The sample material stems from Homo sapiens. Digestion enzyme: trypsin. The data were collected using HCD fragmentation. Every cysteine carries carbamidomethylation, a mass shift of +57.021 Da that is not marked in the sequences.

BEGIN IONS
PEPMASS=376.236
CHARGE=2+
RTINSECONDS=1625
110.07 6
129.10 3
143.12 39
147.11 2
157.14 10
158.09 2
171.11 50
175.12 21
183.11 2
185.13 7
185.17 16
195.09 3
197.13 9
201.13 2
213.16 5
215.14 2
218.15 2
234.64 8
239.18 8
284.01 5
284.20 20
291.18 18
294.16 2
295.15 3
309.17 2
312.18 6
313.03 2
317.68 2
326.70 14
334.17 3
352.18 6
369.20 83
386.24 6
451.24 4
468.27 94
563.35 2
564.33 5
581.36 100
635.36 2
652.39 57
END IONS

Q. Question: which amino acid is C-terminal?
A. Arginine, symbol R.

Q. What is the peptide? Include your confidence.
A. VALVGHR, confident, 99%

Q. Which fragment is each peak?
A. 175.12 y1, 312.18 y2, 369.20 y3, 468.27 y4, 234.64 y4^2, 581.36 y5, 291.18 y5^2, 652.39 y6, 326.70 y6^2, 171.11 b2, 284.20 b3, 158.09 y1-NH3, 295.15 y2-NH3, 352.18 y3-NH3, 451.24 y4-NH3, 564.33 y5-NH3, 143.12 a2, 157.14 internal AL-CO, 185.13 internal AL, 185.17 internal LV-CO, 195.09 internal GH, 213.16 internal LV, 294.16 internal VGH, 110.07 immonium H